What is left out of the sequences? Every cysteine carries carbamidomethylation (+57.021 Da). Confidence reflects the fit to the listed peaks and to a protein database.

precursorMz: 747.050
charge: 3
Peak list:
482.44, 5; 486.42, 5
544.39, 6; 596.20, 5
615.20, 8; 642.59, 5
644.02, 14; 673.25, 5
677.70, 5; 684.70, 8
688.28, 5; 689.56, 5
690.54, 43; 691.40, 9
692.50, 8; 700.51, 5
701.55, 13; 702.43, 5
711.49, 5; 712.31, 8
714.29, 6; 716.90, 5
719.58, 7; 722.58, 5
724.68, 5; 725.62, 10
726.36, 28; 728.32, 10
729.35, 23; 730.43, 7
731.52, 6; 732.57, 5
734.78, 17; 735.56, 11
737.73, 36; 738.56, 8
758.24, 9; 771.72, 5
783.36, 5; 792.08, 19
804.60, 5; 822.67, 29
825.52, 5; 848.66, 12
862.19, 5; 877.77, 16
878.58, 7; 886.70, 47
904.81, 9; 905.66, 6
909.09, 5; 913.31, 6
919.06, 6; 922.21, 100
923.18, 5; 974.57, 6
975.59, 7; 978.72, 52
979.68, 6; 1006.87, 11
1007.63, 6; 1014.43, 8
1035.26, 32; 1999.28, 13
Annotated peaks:
y6	544.39
y13^2	644.02
y14^2 +D	701.55
y15^2 +L	758.24
y16^2 +E	822.67
y17^2 +Q	886.70
y18^2 +A	922.21
y19^2 +L	978.72
y20^2 +L	1035.26
y20^3	690.54
y21^3 +A	714.29
b6	596.20
b7 +E	725.62
b16^2	848.66
y20-H2O^3 or y20-NH3^3	684.70
y17-H2O^2 or y17-NH3^2	877.77
Plausible peptides:
#1 VALLAQELDGTCTGEHGIGLGK | very likely
PTMs: only the fixed ones
Molecular formula: C95H159N27O33S
Monoisotopic mass: 2238.1314 Da
Bonds covered: 10 of 21
Neutral mass: 2238.128 Da
Order not shown by the fragments: G10-H16, G17-K22

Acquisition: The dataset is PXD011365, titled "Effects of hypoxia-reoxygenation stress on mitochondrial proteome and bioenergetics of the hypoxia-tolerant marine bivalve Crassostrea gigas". Species of origin: Magallana gigas. Recorded for this sample: material: gill mitochondria; extract: phosphoprotein-enriched mitochondrial proteins. The digestion used trypsin. Fragment masses are of low resolution, good to about 0.5 m/z.